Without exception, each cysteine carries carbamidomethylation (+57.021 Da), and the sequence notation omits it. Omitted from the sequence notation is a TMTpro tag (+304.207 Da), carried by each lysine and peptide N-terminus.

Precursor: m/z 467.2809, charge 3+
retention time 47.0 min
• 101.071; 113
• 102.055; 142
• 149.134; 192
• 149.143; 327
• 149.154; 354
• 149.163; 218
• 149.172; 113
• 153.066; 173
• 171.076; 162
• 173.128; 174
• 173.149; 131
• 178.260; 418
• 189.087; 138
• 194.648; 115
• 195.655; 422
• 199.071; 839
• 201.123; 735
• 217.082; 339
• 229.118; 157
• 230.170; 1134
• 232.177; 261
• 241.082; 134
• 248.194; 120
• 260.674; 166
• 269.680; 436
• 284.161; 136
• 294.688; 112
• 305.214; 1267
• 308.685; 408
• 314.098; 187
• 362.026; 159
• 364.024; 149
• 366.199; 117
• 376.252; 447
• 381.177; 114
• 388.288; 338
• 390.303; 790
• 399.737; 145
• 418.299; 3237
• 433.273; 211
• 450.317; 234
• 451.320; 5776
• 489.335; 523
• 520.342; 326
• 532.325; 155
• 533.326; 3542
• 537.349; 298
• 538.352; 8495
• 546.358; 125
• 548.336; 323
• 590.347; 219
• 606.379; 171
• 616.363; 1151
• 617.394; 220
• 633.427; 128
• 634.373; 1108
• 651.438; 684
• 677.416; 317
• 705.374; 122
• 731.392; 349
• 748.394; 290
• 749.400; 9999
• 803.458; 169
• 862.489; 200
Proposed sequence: IDTDLSK
Match probability: 0.95
Precursor mass error: -0.5 ppm
Matched intensity: 80%
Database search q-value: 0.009
From protein: Succinate dehydrogenase [ubiquinone] iron-sulfur subunit, mitochondrial (Sdhb, Q9CQA3)
Protein positions: 119-125
Stretches of unproven order: none
Peak annotations: 173.128 -> internal-LS-CO; 189.087 -> internal-DT-CO; 199.071 -> internal-DT-H2O; 201.123 -> internal-LS; 217.082 -> internal-DT; 229.118 -> internal-DL; 260.674 -> y2-H2O++; 269.680 -> y2++; 305.214 -> tag ion; 390.303 -> a1; 418.299 -> b1; 451.320 -> y1; 520.342 -> y2-H2O; 533.326 -> b2; 538.352 -> y2; 606.379 -> a3; 616.363 -> b3-H2O; 633.427 -> y3-H2O; 634.373 -> b3; 651.438 -> y3; 731.392 -> b4-H2O; 749.400 -> b4; 862.489 -> b5

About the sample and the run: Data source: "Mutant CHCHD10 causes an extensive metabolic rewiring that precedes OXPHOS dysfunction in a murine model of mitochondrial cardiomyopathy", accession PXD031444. Sample origin: Mus musculus. Recorded for this sample: material: heart. Cleavage enzyme: trypsin. Acquisition details: instrument Orbitrap Fusion Lumos, fragmentation HCD.